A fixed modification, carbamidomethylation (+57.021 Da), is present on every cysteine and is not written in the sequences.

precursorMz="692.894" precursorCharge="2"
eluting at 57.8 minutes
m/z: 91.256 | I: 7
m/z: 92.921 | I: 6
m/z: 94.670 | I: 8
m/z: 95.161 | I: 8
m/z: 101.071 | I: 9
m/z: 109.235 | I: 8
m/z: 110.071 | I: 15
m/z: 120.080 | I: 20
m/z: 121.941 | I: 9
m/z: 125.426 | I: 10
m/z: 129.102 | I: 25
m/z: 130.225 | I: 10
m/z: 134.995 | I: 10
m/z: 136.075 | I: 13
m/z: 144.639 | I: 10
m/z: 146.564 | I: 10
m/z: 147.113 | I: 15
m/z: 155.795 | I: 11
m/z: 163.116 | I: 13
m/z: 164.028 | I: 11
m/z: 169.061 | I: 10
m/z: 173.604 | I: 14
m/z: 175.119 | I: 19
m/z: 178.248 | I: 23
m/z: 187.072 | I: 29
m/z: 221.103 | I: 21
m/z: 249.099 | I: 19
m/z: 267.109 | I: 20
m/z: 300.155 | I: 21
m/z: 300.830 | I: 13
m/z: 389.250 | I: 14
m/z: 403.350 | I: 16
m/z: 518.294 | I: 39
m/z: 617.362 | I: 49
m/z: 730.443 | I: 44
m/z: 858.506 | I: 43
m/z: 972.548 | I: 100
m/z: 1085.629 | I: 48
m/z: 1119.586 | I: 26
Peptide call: EGILNQLVETIR
Match probability: 99%
Theoretical neutral mass: 1383.7722 Da
Share of listed intensity explained: 53%
Cleavages seen: 9 of 11
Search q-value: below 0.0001
Observed mass: 1383.773 Da
Labelled peaks:
972.548: y8
617.362: y5
1085.629: y9
730.443: y6
858.506: y7
518.294: y4
187.072: b2
300.155: b3
175.119: y1
389.250: y3
169.061: b2-18
101.071: imm(Q)

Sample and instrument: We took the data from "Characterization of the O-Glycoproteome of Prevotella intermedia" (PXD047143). The sample was prepared from Prevotella intermedia ATCC 25611 = DSM 20706. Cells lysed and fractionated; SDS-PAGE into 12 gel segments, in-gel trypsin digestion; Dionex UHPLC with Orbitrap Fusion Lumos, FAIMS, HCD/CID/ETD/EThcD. The peptides come from proteins digested with trypsin. What were the spectra measured on? Orbitrap Fusion Lumos.